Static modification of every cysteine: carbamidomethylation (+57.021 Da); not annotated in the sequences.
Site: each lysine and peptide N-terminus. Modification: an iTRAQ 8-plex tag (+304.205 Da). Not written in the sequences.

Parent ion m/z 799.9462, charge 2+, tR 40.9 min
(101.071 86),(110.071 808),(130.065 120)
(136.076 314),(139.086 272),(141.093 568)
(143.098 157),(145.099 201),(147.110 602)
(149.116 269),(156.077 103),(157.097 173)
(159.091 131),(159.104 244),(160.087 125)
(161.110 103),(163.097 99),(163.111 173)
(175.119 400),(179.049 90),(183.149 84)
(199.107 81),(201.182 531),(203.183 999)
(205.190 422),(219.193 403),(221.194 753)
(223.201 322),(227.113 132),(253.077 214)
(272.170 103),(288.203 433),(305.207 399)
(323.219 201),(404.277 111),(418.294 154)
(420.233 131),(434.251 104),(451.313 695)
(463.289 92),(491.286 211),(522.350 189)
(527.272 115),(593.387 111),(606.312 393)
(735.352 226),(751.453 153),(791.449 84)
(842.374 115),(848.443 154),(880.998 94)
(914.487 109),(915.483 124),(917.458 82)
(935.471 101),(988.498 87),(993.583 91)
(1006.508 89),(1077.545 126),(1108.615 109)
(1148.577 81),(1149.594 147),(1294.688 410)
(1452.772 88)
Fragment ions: y1 = 451.313, b2 = 606.312, b3 = 735.352, b1 = 491.286, y2 = 522.350, b4 = 848.443, y5 = 751.453, immonium W = 159.091, b7 = 1077.545, y3 = 593.387, y8 = 1108.615, b5 = 935.471, a1 = 463.289, y7 = 993.583, b6 = 1006.508, b6-H2O = 988.498, b5-H2O = 917.458, b8 = 1148.577
Proposed peptides:
1) WDELSAAAK	99%
Molecular formula: C58[13C]14H115N17[15N]2O21 | Calculated monoisotopic mass: 1597.8925 Da | Matched intensity: 21% | Bond coverage: 8 of 8 | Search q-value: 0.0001 | Precursor neutral mass: 1597.878 Da

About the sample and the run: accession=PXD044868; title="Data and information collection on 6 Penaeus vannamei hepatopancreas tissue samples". In terms of species, the sample is from Penaeus vannamei. Conditions of this sample: material: hepatopancreas; treatment: white spot syndrome virus infection; time: 12 h post infection. Enzyme: trypsin. Mass spectrometer: Q Exactive HF.